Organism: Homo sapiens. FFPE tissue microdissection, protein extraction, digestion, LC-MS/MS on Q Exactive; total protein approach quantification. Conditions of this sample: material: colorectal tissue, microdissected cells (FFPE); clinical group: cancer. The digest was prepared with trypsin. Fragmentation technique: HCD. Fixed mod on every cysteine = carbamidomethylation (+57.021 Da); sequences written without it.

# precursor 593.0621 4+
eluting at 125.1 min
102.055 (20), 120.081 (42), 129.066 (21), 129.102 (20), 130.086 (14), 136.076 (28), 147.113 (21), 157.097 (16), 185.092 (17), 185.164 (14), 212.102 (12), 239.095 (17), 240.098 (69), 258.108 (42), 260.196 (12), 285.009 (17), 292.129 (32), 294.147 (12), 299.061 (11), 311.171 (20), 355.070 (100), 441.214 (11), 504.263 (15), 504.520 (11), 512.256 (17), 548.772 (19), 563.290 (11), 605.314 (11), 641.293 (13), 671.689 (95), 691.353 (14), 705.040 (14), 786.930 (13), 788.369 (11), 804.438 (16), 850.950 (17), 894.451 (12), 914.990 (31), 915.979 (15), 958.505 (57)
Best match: EQVPSGAELERQQILQEMRK
ID confidence: highly likely, 90%
PTMs: none
Formula: C99H169N31O34S
Mass error: +1.0 ppm
Intensity explained: 50%
Bond coverage: 9 of 19
Protein's organism: Homo sapiens
Fragment matches:
102.055 (20) (a1), 120.081 (42) (?), 129.066 (21) (int(GA)), 129.102 (20) (y1-H2O), 130.086 (14) (y1-NH3), 136.076 (28) (?), 147.113 (21) (y1), 157.097 (16) (int(PS-CO)), 185.092 (17) (int(PS)), 185.164 (14) (?), 212.102 (12) (?), 239.095 (17) (?), 240.098 (69) (b2-H2O), 258.108 (42) (b2), 260.196 (12) (?), 285.009 (17) (?), 292.129 (32) (?), 294.147 (12) (?), 299.061 (11) (?), 311.171 (20) (?), 355.070 (100) (?), 441.214 (11) (?), 504.263 (15) (?), 504.520 (11) (?), 512.256 (17) (?), 548.772 (19) (?), 563.290 (11) (y4), 605.314 (11) (?), 641.293 (13) (?), 671.689 (95) (y17^3), 691.353 (14) (y5), 705.040 (14) (?), 786.930 (13) (?), 788.369 (11) (?), 804.438 (16) (y6), 850.950 (17) (y13^2), 894.451 (12) (?), 914.990 (31) (y15^2), 915.979 (15) (?), 958.505 (57) (y16^2)